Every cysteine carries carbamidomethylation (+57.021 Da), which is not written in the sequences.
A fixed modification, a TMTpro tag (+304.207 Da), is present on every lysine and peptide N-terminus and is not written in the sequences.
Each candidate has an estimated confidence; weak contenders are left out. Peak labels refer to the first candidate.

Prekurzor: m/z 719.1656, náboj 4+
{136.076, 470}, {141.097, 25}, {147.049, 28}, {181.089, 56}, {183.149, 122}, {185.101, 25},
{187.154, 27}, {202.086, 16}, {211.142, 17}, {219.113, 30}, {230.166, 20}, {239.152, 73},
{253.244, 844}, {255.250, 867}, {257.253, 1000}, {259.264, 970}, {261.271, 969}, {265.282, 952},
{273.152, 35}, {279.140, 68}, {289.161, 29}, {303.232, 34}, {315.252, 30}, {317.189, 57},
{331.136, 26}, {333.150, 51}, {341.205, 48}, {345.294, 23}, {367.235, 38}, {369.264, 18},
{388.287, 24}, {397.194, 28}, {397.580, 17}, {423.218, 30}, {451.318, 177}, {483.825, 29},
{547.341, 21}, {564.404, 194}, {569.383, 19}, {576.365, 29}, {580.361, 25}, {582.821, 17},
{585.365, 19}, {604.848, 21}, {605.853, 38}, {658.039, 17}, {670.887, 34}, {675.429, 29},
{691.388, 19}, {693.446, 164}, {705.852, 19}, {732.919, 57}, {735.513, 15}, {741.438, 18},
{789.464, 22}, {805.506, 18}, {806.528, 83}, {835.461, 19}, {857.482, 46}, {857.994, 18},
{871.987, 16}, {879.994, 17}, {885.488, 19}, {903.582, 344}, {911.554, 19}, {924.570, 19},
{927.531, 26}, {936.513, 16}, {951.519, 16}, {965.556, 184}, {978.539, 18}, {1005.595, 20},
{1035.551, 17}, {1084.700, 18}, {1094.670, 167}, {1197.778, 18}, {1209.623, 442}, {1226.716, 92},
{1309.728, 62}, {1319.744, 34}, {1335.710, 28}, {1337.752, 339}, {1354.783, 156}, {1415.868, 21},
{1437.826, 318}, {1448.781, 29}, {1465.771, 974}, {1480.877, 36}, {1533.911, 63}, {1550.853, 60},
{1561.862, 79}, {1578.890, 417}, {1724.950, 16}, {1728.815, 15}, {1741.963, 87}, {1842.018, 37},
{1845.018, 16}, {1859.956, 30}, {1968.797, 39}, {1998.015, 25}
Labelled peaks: 451.318 y1, 564.404 y2, 693.446 y3, 806.528 y4, 903.582 y5, 369.264 b1²⁺, 1094.670 b4, 1337.752 b6, 1578.890 b8, 1741.963 b9, 675.429 y3-H2O, 1319.744 b6-H2O, 1448.781 b7-NH3, 1561.862 b8-NH3, 1724.950 b9-NH3, 136.076 immonium Y
Leading candidate: KLDEDQQLYQTPLELK [confident]
Precursor error: -1.2 ppm
Bond coverage: 10 of 15
Order not shown by the fragments: L2-E4, D5-Q6, Q7-L8, Q10-T11

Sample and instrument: organism=Cricetulus griseus. Sample details: run type: fraction series; strain: CHO-K1 GS; material: cells; extract: tryptic peptides, high pH reversed-phase fraction; fraction: fraction 3. Digest: trypsin. MS instrument: timsTOF Pro.